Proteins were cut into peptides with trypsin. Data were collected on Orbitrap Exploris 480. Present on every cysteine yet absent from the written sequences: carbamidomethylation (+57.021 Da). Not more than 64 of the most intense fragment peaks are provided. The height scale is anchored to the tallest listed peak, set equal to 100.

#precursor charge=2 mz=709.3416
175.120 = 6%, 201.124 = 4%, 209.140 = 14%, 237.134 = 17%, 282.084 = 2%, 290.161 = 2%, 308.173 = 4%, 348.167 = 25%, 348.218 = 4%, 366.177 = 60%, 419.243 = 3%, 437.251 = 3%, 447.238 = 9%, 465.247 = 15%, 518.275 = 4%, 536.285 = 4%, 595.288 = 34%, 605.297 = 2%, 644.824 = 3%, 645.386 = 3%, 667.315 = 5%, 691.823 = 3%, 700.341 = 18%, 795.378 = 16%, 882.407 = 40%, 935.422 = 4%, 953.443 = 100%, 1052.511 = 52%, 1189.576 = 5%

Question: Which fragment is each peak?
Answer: y1 +R 175.120, y5 667.315, y7 +GA 795.378, y8 +S 882.407, y9 +A 953.443, y10 +V 1052.511, y11 +H 1189.576, y11++ 595.288, y12++ +V 644.824, b3 +EVH 366.177, b4 +V 465.247, b5 +A 536.285, b3-H2O 348.167, b4-H2O 447.238, b5-H2O 518.275, b6-H2O 605.297, b10-NH3 935.422, a2 201.124, a4 437.251, prec-H2O++ 700.341, internal-VH-CO 209.140, internal-VH 237.134, internal-HVA 308.173

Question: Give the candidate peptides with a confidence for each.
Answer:
1. EVHVASGASNYQR (prob. 99%)

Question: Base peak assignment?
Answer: Assignment for m/z 953.443: y9, i.e. the last 9 residues (ASGASNYQR), charge 1+.

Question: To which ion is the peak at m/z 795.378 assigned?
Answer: The peak at m/z 795.378 belongs to y7, i.e. the last 7 residues (GASNYQR), charge 1+.

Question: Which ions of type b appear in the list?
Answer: b3, b4 and b5.

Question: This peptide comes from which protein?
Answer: DNA, SC003 (AO090003000935, Q2UK66, Aspergillus oryzae), residues 188 to 200.